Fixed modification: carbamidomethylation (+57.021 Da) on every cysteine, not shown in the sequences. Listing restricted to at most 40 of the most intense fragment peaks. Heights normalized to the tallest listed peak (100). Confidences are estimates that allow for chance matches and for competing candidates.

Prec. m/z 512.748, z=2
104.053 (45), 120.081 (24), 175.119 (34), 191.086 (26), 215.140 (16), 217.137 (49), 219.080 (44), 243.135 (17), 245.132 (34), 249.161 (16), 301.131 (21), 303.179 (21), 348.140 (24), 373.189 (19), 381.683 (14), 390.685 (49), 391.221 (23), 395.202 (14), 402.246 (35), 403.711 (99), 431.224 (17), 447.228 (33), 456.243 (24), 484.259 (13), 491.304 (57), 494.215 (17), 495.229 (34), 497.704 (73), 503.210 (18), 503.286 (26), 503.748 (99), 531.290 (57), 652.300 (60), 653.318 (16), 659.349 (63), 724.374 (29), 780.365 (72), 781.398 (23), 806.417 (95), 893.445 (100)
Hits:
#1 MSFQEVQR [0.99]
Modifications: none | Explained intensity: 52% | Bonds covered: 7 of 7
Peak assignments:
- 893.445: y7
- 403.711: y6²⁺
- 503.748: precursor-H2O²⁺
- 806.417: y6
- 659.349: y5
- 531.290: y4
- 104.053: imm. M
- 219.080: b2
- 402.246: y3
- 175.119: y1
- 447.228: y7²⁺
- 191.086: a2
- 348.140: b3-H2O
- 120.081: imm. F
- 303.179: y2
- 395.202: y6-NH3²⁺

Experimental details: Recorded for this sample: run type: standard. Fragmentation technique: HCD. The peptides are synthetic standards.